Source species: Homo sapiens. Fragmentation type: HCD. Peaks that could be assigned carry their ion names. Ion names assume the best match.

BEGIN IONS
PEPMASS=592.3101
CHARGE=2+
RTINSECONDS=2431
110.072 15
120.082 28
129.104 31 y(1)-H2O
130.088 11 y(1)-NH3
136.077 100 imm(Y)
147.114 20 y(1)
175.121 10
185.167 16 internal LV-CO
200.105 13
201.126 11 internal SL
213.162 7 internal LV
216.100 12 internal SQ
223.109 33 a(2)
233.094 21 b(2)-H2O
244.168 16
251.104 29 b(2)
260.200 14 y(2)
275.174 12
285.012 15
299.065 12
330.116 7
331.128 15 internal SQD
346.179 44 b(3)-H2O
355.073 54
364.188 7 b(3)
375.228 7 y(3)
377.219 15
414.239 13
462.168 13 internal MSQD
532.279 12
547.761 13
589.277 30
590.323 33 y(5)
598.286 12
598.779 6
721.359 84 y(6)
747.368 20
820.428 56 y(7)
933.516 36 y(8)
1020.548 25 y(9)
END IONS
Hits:
* YSLVMSQDIK (0.99)
Elemental formula: C52H86N12O17S
Calculated mass: 1182.5955 Da
Mass error: +8.6 ppm
Backbone bonds with an ion: 8 of 9
Protein: ATP-binding cassette sub-family B member 5 (ABCB5, Q2M3G0)
Position in protein: 617-626
Protein's organism: Homo sapiens